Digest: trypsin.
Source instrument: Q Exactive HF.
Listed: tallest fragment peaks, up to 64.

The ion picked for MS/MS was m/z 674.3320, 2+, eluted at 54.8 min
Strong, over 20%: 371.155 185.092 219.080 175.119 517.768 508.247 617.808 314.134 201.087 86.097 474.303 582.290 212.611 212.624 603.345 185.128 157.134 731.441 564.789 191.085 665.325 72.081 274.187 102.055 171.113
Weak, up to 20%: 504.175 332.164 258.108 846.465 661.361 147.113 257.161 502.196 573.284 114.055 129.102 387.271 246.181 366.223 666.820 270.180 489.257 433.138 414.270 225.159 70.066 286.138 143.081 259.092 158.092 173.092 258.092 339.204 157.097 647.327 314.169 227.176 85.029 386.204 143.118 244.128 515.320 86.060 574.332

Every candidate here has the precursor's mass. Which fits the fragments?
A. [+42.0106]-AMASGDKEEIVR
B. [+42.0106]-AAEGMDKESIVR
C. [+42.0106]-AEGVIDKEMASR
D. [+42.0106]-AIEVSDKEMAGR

Choose B, [+42.0106]-AAEGMDKESIVR. For the b and y ions, the match counts are 5 for A, 17 for B, 4 for C and 3 for D.

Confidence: almost certain
Fragment ions:
| m/z | ion |
|---|---|
| 72.081 | Imm-V |
| 86.060 | a1 |
| 86.097 | Imm-L/I |
| 102.055 | Imm-E |
| 114.055 | b1 |
| 157.097 | a2 |
| 158.092 | y1-17 |
| 173.092 | internal AE-28 |
| 175.119 | y1 |
| 185.092 | b2 |
| 201.087 | internal AE |
| 244.128 | internal DK |
| 257.161 | y2-17 |
| 258.108 | internal AEG |
| 274.187 | y2 |
| 286.138 | a3 |
| 314.134 | b3 |
| 366.223 | y6^2 |
| 371.155 | b4 |
| 387.271 | y3 |
| 433.138 | internal EGMD |
| 474.303 | y4 |
| 489.257 | y8^2 |
| 502.196 | b5 |
| 517.768 | y9^2 |
| 573.284 | y10-18^2 |
| 582.290 | y10^2 |
| 603.345 | y5 |
| 617.808 | y11^2 |
| 665.325 | parent-18^2 |
| 731.441 | y6 |
| 846.465 | y7 |